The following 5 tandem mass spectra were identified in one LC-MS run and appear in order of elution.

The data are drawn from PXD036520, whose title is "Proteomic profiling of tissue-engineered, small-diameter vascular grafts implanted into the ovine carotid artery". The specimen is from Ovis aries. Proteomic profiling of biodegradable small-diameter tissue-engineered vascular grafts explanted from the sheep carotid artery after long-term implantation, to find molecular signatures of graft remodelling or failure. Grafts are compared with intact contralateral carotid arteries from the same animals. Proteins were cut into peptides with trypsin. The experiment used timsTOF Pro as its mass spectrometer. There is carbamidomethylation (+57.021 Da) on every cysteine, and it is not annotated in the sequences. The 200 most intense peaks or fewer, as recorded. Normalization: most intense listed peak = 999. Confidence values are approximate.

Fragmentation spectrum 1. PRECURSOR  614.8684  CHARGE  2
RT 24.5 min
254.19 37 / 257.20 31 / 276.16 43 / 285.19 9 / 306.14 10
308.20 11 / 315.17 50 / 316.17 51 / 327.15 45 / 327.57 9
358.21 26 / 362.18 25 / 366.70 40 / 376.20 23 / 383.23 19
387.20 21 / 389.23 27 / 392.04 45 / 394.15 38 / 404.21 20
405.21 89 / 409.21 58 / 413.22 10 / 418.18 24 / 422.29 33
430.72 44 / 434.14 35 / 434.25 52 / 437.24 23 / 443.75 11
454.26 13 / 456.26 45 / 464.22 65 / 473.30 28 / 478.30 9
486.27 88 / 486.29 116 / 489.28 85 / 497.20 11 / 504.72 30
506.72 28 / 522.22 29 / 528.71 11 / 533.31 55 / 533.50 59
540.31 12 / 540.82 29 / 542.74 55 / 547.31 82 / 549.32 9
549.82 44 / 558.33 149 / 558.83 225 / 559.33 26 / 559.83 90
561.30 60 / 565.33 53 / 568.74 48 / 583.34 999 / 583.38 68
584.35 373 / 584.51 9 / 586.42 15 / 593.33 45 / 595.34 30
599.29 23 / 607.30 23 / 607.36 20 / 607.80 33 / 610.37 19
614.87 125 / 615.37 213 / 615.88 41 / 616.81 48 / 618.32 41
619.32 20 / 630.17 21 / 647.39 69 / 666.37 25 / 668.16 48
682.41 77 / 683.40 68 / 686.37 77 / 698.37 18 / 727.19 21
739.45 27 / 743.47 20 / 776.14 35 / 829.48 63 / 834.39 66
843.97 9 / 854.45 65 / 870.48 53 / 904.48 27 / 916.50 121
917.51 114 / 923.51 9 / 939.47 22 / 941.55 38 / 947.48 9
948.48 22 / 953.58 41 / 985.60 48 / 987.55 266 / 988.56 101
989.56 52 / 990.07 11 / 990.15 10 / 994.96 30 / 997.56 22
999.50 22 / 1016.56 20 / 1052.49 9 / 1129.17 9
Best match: IKASFVPPLEK
ID confidence: 99%
Peaks accounted for:
306.14  ASF internal
308.20  PPL internal
383.23  b4-NH3
437.24  PPLE internal
486.29  y4
533.31  b10-NH3²⁺
547.31  b5
549.32  y10-H2O²⁺
549.82  y10-NH3²⁺
558.33  y10²⁺
565.33  y5-H2O
583.34  y5
584.35  y5 13C
682.41  y6
829.48  y7
916.50  y8
953.58  b9
987.55  y9
988.56  y9 13C
989.56  y9 13C2

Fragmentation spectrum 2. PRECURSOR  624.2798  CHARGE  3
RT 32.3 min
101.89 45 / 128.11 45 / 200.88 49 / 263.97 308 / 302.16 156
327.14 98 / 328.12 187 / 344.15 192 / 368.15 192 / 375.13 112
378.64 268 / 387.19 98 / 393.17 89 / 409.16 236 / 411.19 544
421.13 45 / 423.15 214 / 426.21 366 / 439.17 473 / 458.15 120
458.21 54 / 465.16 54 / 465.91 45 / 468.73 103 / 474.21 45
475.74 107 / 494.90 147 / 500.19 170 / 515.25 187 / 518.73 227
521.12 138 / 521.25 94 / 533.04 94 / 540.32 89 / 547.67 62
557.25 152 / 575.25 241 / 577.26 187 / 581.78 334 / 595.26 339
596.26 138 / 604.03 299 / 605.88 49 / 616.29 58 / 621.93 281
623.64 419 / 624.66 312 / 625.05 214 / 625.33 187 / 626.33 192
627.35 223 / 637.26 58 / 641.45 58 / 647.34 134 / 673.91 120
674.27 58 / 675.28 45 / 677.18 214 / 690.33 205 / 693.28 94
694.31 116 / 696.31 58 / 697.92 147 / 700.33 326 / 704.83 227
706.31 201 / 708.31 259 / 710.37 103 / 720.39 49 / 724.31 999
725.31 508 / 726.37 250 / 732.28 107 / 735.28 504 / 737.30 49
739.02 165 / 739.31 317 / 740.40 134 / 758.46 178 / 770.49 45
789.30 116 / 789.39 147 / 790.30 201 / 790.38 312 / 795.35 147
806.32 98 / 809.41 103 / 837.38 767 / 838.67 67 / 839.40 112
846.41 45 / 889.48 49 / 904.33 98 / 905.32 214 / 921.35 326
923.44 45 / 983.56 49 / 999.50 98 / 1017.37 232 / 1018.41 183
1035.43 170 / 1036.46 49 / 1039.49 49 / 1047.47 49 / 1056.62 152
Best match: HCLPSELLDACTFHGN
ID confidence: 99%
Peaks accounted for:
327.14  y3
368.15  y6²⁺
393.17  b3-H2O
411.19  b3
458.21  CLPS internal
474.21  y4
475.74  b8²⁺
557.25  y5-H2O
575.25  y5
577.26  b5-H2O
595.26  b5
596.26  b5 13C
696.31  a6
706.31  b6-H2O
724.31  b6
725.31  b6 13C
735.28  y6
789.30  y7-NH3
806.32  y7
837.38  b7
904.33  y8-NH3
921.35  y8

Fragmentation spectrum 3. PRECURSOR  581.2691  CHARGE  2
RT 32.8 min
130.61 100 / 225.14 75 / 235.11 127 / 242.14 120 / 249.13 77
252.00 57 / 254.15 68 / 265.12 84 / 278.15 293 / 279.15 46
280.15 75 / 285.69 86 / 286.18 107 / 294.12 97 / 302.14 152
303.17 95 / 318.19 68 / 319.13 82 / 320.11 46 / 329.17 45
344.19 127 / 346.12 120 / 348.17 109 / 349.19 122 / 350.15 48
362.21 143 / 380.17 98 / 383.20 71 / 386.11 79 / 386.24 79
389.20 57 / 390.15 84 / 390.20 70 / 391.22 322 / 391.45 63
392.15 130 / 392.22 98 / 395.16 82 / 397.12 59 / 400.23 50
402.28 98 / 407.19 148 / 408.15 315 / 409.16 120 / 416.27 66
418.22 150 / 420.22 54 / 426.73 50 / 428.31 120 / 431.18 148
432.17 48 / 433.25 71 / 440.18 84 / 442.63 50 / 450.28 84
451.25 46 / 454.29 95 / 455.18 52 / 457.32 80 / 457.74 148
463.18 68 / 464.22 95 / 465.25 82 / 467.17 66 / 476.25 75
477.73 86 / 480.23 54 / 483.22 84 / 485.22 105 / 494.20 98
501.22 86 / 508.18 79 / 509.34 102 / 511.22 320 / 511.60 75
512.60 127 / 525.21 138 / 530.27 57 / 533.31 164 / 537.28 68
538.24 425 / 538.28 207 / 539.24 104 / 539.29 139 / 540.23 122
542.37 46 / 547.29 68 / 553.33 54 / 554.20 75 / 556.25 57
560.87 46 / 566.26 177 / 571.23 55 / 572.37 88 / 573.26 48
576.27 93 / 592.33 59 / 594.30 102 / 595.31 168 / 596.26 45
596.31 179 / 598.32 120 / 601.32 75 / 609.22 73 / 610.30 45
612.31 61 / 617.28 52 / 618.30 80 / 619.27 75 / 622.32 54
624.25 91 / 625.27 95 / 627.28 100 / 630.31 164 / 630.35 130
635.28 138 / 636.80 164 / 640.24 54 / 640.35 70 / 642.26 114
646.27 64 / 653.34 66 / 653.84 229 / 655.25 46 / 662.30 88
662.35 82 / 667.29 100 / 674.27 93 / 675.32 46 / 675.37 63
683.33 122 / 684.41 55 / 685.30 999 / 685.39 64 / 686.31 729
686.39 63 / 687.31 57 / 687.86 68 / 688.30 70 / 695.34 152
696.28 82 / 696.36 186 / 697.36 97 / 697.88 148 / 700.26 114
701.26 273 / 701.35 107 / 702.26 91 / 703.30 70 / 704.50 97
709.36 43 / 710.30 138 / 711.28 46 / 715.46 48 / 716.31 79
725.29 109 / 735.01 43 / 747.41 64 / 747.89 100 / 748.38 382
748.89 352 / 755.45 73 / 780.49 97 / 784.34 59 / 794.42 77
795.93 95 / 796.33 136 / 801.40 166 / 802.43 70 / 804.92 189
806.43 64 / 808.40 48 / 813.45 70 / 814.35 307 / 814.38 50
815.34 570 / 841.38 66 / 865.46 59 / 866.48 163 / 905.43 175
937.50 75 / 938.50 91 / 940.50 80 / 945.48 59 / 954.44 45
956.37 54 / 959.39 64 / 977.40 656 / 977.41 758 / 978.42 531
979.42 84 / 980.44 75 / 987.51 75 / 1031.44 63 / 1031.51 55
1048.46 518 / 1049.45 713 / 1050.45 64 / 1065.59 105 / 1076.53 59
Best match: IAYEFMEMK
ID confidence: 99%
Peaks accounted for:
278.15  y2
279.15  y2 13C
407.19  y3
408.15  EFM internal
440.18  YEF internal
511.22  AYEF internal
538.24  y4
539.24  y4 13C
667.29  y5-H2O
685.30  y5
686.31  y5 13C
687.31  y5 13C2
796.33  y6-H2O
814.35  y6
959.39  y7-H2O
977.41  y7
1048.46  y8

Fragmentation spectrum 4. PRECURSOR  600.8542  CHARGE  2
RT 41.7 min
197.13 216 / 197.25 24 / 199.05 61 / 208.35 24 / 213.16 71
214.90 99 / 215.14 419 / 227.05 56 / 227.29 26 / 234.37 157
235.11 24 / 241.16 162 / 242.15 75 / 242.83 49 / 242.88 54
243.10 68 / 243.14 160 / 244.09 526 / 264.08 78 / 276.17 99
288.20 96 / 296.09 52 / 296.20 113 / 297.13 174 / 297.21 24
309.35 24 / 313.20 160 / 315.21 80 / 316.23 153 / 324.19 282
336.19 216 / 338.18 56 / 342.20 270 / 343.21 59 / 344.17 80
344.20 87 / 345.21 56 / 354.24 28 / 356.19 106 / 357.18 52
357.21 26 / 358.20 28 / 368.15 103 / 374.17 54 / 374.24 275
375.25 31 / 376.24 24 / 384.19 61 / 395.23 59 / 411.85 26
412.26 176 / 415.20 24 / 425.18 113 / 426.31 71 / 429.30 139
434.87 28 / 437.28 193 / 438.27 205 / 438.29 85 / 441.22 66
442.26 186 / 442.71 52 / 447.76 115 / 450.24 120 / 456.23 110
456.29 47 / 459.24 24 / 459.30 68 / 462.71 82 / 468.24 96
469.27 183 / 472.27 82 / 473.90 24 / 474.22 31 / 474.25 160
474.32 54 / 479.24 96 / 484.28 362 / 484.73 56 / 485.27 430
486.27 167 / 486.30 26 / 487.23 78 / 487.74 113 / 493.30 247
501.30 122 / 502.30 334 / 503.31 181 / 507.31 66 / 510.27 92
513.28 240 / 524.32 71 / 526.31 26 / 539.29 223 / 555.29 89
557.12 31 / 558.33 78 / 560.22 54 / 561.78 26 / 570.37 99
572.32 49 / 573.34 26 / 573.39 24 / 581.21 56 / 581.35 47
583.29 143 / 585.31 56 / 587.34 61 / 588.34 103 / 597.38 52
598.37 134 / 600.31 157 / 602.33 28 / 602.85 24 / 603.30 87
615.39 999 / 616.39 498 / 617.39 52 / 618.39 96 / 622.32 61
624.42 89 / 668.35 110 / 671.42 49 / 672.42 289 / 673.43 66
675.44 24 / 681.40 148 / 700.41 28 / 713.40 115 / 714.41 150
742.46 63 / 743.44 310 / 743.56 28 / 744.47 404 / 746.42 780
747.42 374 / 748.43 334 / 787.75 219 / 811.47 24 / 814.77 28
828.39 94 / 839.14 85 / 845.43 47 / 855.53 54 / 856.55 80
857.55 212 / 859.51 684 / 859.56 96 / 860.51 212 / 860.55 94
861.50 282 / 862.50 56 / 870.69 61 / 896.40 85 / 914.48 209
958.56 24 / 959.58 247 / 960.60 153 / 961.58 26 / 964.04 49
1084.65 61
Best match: ELVLMIQNLK
ID confidence: 99%
Peaks accounted for:
215.14  a2
243.14  b2
324.19  b3-H2O
342.20  b3
344.20  VLM internal
356.19  IQN internal
357.21  y3-NH3
374.24  y3
437.28  b4-H2O
469.27  IQNL internal
484.28  y4-H2O
485.27  y4-NH3
487.23  MIQN internal
502.30  y4
598.37  y5-NH3
615.39  y5
616.39  y5 13C
617.39  y5 13C2
681.40  b6-H2O
746.42  y6
747.42  y6 13C
748.43  y6 13C2
859.51  y7
860.51  y7 13C
958.56  y8

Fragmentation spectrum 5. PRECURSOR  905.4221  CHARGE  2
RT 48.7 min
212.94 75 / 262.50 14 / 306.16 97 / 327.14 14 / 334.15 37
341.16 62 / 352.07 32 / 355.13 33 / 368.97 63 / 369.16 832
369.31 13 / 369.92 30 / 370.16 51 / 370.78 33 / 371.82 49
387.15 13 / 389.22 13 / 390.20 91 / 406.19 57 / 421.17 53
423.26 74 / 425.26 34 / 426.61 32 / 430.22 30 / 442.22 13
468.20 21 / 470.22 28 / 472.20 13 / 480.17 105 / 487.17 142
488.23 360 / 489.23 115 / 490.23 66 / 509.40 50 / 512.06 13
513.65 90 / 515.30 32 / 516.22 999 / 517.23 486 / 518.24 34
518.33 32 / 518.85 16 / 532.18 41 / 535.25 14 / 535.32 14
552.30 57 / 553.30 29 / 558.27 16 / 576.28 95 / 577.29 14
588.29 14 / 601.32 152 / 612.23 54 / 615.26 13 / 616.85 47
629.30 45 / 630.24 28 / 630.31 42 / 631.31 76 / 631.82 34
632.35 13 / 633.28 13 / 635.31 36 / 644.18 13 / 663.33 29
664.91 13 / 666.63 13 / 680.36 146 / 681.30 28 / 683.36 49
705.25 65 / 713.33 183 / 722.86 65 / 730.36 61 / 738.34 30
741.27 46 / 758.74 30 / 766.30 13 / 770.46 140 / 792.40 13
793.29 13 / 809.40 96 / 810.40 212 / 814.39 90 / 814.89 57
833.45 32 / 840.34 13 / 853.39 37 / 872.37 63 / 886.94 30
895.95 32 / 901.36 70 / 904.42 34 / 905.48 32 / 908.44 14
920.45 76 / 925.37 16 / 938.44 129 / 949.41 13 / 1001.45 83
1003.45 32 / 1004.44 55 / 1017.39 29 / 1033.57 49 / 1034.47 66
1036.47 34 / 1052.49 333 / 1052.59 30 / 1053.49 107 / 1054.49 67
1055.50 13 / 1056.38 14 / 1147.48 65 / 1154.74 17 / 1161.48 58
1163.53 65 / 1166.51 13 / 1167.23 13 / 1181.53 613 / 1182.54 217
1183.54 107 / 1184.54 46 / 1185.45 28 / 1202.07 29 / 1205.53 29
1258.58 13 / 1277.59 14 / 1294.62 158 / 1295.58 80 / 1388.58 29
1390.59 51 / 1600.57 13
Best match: [Gln->pyro-Glu]-QAWFIENEEQEYIK
ID confidence: 99%
Peaks accounted for:
306.16  WF-CO internal
334.15  WF internal
341.16  a3
369.16  b3
370.16  b3 13C
387.15  EEQ internal
390.20  FIE internal
421.17  QEY internal
423.26  y3
516.22  b4
517.23  b4 13C
518.24  b4 13C2
552.30  y4
553.30  y4 13C
576.28  WFIE internal
577.29  WFIE internal 13C
663.33  y5-NH3
680.36  y5
809.40  y6
814.39  y12²⁺
814.89  y12²⁺ 13C
938.44  y7
1034.47  y8-H2O
1052.49  y8
1053.49  y8 13C
1054.49  y8 13C2
1055.50  y8 13C3
1163.53  y9-H2O
1181.53  y9
1182.54  y9 13C
1183.54  y9 13C2
1184.54  y9 13C3
1277.59  y10-NH3
1294.62  y10